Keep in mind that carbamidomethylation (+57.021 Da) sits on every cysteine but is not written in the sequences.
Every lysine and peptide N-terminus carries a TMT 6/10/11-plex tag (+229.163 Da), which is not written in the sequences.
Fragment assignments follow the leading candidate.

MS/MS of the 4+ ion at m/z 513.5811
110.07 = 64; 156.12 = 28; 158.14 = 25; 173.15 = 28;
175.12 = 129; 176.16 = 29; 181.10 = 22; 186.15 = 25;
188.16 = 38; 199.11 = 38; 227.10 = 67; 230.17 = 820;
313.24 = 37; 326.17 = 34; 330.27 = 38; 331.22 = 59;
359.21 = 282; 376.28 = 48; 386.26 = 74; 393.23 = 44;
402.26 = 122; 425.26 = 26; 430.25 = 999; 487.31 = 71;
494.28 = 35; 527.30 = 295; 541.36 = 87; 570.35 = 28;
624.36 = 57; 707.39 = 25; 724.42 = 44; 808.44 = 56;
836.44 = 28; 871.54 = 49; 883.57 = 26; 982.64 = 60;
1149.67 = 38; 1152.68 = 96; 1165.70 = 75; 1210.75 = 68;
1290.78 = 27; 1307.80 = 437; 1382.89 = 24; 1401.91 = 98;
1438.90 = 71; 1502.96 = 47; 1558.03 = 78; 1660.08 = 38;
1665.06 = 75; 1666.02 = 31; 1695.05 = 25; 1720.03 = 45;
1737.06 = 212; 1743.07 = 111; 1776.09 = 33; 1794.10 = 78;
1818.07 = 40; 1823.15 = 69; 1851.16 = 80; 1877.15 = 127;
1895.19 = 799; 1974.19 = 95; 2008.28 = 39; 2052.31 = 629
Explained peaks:
  376.28 y1 +K
  1558.03 y7
  393.23 b1 +Y
  494.28 b2 +T
  230.17 tag ion
Potential peptides:
1. YTPKEQLKK (90%)
Elemental formula: C84[13C]16H167N17[15N]4O23
Precursor mass error: -0.4 ppm
Explained intensity: 14%
Bonds covered: 3 of 8
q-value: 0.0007
Organism: Homo sapiens
Residues whose order the peaks leave open: P3-K8

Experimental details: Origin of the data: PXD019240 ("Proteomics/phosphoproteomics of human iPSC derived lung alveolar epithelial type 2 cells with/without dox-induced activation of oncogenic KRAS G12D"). The sample material stems from Homo sapiens. Experimental condition: strain: iPSC line with NKX2-1 GFP and SFTPC tdTomato reporters; material: iPSC-derived alveolar epithelial type 2 cells; genotype: doxycycline-inducible KRAS G12D in AAVS1; extract: whole proteome; tmt mix: doxycycline vs vehicle. The peptides result from digestion with trypsin. MS instrument: Q Exactive HF-X. Processing: isotope clusters collapsed and converted to charge 1; other peaks left as measured.